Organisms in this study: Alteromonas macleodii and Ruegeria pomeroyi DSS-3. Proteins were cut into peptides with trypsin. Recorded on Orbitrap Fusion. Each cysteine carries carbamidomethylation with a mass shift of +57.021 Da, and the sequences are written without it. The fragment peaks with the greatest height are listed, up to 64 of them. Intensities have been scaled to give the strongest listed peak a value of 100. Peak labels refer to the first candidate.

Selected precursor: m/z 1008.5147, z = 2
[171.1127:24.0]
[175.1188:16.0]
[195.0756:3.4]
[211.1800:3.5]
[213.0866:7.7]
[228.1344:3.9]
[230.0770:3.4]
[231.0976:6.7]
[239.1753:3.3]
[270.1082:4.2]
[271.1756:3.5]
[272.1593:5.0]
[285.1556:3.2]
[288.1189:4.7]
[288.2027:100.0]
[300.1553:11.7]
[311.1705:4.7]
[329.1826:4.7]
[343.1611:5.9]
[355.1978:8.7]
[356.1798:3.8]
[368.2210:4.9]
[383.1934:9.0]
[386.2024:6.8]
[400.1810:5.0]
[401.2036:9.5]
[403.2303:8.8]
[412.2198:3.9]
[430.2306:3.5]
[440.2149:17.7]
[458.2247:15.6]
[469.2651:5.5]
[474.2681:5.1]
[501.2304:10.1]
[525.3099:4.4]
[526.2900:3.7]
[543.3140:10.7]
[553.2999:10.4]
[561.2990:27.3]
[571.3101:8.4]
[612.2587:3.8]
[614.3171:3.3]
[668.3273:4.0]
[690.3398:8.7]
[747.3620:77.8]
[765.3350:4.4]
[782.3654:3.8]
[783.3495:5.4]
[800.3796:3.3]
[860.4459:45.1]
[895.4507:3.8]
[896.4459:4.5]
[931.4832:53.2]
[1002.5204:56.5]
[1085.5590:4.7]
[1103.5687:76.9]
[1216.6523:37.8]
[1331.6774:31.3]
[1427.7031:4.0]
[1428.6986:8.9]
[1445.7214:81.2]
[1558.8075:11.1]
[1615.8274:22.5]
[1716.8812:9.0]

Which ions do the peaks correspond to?
b2: 171.1127
y1: 175.1188
internal ET-H2O: 213.0866
internal IN: 228.1344
internal ND: 230.0770
internal ET: 231.0976
internal ETG-H2O: 270.1082
y2-NH3: 271.1756
a3: 272.1593
internal GIN: 285.1556
internal ETG: 288.1189
y2: 288.2027
b3: 300.1553
internal IND: 343.1611
b4-H2O: 383.1934
y3-NH3: 386.2024
internal GIND: 400.1810
b4: 401.2036
y3: 403.2303
a5: 430.2306
b5-H2O: 440.2149
b5: 458.2247
y4: 474.2681
a6: 543.3140
b6-H2O: 553.2999
y5: 561.2990
b6: 571.3101
b7-NH3: 668.3273
y6: 690.3398
y7: 747.3620
b8-H2O: 782.3654
b8-NH3: 783.3495
b8: 800.3796
y8: 860.4459
b9-H2O: 895.4507
y9: 931.4832
y10: 1002.5204
y11: 1103.5687
y12: 1216.6523
y13: 1331.6774
y14-H2O: 1427.7031
y14-NH3: 1428.6986
y14: 1445.7214
y15: 1558.8075
y16: 1615.8274
y17: 1716.8812

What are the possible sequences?
GLETGINDLTAALGESADLR
Certainty: secure
Not ruled out: none

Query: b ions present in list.
b2, b3, b4, b5, b6 and b8.

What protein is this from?
ATP synthase subunit delta (atpH, Q5LNN8, Ruegeria pomeroyi), residues 31 to 50.

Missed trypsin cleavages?
No.

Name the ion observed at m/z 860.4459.
The m/z 860.4459 peak is y8, meaning the last 8 residues (LGESADLR), charge 1+.